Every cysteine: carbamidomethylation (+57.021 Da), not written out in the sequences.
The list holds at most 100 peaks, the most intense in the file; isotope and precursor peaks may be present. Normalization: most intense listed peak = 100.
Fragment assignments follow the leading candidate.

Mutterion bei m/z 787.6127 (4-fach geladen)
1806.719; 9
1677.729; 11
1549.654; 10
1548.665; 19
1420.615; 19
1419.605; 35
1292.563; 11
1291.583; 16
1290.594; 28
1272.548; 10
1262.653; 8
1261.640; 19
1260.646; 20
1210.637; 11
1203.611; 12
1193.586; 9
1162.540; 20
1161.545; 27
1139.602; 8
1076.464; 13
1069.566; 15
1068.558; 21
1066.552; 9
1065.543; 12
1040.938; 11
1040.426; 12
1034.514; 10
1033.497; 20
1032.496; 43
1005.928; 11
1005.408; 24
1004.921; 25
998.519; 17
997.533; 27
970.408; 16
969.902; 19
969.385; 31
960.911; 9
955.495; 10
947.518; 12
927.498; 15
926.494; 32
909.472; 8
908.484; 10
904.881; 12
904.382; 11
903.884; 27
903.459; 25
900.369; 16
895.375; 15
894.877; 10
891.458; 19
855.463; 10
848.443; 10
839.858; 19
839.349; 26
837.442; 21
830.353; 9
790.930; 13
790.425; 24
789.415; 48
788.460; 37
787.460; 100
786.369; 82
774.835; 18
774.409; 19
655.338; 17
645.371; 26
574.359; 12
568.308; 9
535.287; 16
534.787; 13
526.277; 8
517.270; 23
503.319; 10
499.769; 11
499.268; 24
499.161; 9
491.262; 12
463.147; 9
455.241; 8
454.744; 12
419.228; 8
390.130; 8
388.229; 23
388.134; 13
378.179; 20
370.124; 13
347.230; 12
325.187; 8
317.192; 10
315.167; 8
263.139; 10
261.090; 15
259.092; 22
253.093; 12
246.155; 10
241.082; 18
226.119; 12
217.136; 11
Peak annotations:
y9 1032.496
y12 1419.605
b9 926.494
y16^2 969.385
y11 1290.594
b10 997.533
y10 1161.545
y15^2 903.884
y6 645.371
y14^2 839.349
y17^2 1004.921
y8 903.459
b10^2 499.268
y5 517.270
y4 388.229
internal EE 259.092
b11 1068.558
b8-H2O 837.442
y9 iso1 1033.497
y10 iso1 1162.540
y7 774.409
y13 1548.665
y12 iso1 1420.615
y14^2 iso1 839.858
internal EE-H2O 241.082
y13^2 774.835
b6 655.338
b11^2 iso1 535.287
b11 iso1 1069.566
y15-NH3^2 895.375
internal ME 261.090
b9 iso1 927.498
b11^2 534.787
internal EEE 388.134
internal EEE-H2O 370.124
b9-H2O^2 454.744
y15^2 iso2 904.881
b2-H2O 226.119
y18^2 1040.426
y15^2 iso1 904.382
y14 1677.729
b13 1210.637
b10^2 iso1 499.769
y3 317.192
y2 246.155
b8 855.463
y11-H2O 1272.548
y15-H2O^2 894.877
b9-H2O 908.484
b5 568.308
y15 1806.719
y14-H2O^2 830.353
b12 1139.602
b9-H2O^2 iso1 455.241
b11-NH3^2 526.277
b9-NH3 909.472
b8-H2O^2 419.228
internal LNS 315.167
internal PLN 325.187
internal MEE 390.130
Proposed sequence: KDPLNSLSAAAAAMEEEEEEEEEKEAAAR, 99%
Modified residues: none
Elemental formula: C128H207N35O55S
Monoisotopic mass: 3146.4197 Da
Share of listed intensity explained: 58%
Measured neutral mass: 3146.422 Da

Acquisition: The sample derives from Ovis aries. Sample conditions: strain: hair sheep. The proteins had been digested by trypsin. The experiment used Q Exactive Plus as its mass spectrometer.